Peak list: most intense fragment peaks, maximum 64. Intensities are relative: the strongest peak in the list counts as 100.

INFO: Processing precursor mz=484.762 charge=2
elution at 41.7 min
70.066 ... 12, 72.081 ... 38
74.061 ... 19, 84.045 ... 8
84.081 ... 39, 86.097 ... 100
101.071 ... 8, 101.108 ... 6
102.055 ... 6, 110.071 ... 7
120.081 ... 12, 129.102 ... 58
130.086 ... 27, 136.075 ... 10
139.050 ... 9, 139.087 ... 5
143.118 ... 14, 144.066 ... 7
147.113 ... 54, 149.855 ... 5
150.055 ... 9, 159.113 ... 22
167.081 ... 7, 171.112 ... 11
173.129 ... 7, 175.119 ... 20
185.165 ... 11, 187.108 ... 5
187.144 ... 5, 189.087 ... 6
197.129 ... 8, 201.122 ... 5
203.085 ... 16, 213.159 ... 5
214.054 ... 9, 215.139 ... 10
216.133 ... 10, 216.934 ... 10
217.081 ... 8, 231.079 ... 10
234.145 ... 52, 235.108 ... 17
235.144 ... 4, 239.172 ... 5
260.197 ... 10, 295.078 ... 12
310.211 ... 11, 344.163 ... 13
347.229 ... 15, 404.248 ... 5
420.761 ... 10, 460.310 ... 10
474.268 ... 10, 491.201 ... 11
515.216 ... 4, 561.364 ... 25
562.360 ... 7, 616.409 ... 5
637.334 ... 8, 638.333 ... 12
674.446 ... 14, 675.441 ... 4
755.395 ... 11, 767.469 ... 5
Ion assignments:
mz,ion
147.113,y1+
234.145,y2+
347.229,y3+
460.310,y4+
561.364,y5+
674.446,y6+
295.078,b2+
129.102,y1-H2O+
130.086,y1-NH3+
216.133,y2-H2O+
231.079,b2-CH4SO+
344.163,b3-CH4SO+
491.201,b4-H2O+
74.061,imm T
84.081,imm K-NH3
86.097,imm L/I
101.108,imm K
Proposed sequence: M(ox)M(ox)LTLISK
Confidence in the match: 99%
Alternative assignments: nothing close
Modifications: oxidation on M1 and oxidation on M2; Chemical formula: C41H77N9O13S2; Calculated monoisotopic mass: 967.5082 Da; Share of listed intensity explained: 52%; Bonds covered: 6 of 7; Taxon: Homo sapiens; Observed mass: 967.509 Da

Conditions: Derived from Homo sapiens. SPAG1 immunoprecipitates were run briefly into SDS-PAGE, reduced, alkylated and digested with trypsin in gel, then desalted on C18. They were analysed by nanoLC (C18, 120 min) on a Q Exactive HF with data-dependent top-15 HCD. Enzymatic digestion was performed using trypsin. The fragmentation method was HCD, and the measurements were made on Q Exactive HF.